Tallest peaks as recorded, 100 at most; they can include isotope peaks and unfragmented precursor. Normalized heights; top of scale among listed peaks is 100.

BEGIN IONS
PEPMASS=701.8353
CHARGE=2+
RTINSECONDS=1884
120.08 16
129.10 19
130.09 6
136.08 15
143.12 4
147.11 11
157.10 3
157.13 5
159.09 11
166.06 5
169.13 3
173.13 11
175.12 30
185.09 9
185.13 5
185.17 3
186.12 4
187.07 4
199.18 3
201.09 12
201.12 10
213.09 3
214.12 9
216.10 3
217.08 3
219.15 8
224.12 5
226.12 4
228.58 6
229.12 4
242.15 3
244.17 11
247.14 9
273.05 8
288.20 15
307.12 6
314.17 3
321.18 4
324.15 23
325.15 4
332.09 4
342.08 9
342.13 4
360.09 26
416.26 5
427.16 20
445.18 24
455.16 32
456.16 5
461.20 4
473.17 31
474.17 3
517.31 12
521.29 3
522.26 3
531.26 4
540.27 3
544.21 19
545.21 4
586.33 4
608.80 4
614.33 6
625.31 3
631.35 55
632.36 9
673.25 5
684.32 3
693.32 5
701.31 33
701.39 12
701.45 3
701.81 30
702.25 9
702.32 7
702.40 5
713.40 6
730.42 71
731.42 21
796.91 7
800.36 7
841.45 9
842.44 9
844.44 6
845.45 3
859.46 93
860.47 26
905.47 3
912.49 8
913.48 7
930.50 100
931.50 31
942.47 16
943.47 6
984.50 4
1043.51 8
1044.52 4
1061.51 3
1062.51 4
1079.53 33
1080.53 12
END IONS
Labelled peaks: 175.12 is y1; 288.20 is y2; 416.26 is y3; 517.31 is y4; 631.35 is y5; 730.42 is y6; 859.46 is y7; 930.50 is y8; 273.05 is b2; 360.09 is b3; 473.17 is b4; 544.21 is b5; 673.25 is b6; 614.33 is y5-17; 713.40 is y6-17; 841.45 is y7-18; 842.44 is y7-17; 912.49 is y8-18; 913.48 is y8-17; 342.08 is b3-18; 455.16 is b4-18; 332.09 is a3; 445.18 is a4; 693.32 is precursor-17^2; 157.13 is internal-LA-28; 173.13 is internal-SL-28; 185.13 is internal-LA; 186.12 is internal-VN-28; 201.09 is internal-AE; 201.12 is internal-SL; 214.12 is internal-VN; 216.10 is internal-NT; 217.08 is internal-ES; 229.12 is internal-EV; 242.15 is internal-QL; 314.17 is internal-LAE; 456.16 is b4-18 13C; 474.17 is b4 13C; 545.21 is b5 13C; 632.36 is y5 13C; 731.42 is y6 13C; 860.47 is y7 13C; 931.50 is y8 13C
Peptide matches:
#1 C[Pyro-carbamidomethyl]ESLAEVNTQLR, probability 75%
#2 another sequence or form, probability 25%
Measured neutral mass: 1401.656 Da

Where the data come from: Organism: Homo sapiens. The study characterises the protein content of stress granules in a neural human cell model carrying wild-type FUS or the ALS-linked FUS P525L mutant. Stress granules induced by arsenite were immunoprecipitated through GFP-tagged G3BP1, with beads-only controls, in triplicate. Sample conditions: material: stress granule immunoprecipitate; genotype: FUS P525L; treatment: anti-GFP pull-down (GFP-G3BP1); stress: sodium arsenite 0.5 mM. Proteolysis: trypsin. Instrument: Orbitrap Exploris 480 (fragmentation by HCD).